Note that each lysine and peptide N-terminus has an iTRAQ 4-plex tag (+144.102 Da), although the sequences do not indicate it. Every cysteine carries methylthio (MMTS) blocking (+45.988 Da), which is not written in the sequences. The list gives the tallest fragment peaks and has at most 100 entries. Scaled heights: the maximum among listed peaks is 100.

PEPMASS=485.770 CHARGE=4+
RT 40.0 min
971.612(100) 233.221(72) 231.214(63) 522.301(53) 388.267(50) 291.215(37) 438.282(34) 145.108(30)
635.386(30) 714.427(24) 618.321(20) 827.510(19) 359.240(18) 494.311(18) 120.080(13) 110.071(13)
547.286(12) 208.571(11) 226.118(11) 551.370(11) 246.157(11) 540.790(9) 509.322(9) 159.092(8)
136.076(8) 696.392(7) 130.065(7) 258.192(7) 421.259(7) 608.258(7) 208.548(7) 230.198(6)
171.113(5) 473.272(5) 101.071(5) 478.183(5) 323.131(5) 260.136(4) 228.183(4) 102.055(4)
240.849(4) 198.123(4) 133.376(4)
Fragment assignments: 291.215 y1 +K, 388.267 y2 +P, 696.392 y5 +GNH, 540.790 y8^2 +PTW, 246.157 b1 +T, 359.240 b2 +I, 522.301 b3 +Y, 635.386 b4 +I, 714.427 b5-H2O, 494.311 a3, 101.071 immonium Q, 110.071 immonium H, 136.076 immonium Y, 159.092 immonium W, 145.108 whole tag
First choice: TIYIPQPTWGNHPK (99%)
Mods: only the fixed ones; Monoisotopic mass: 1939.0560 Da; Bond coverage: 8 of 13; Order not fixed by the main ion series: P5-Q6, P7-W9, G10-H12

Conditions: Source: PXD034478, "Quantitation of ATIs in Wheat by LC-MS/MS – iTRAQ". The study covers Triticum aestivum and Triticum turgidum subsp. durum. Flour extracted with 50% 1-propanol/Tris/DTT (total extractable protein), acetone precipitation, trypsin digestion, iTRAQ 4-plex labelling, high-pH RP fractionation into 12 fractions, nanoLC on PepMap C18 with Q Exactive HF DDA. Sample conditions: material: wholemeal flour (grain); extract: total extractable protein (50% 1-propanol, Tris-HCl, DTT), tryptic peptides; itraq mix: control cultivar (114, 116) and ATI-silenced line (115, 117). Cleavage enzyme: trypsin. MS used: Q Exactive HF.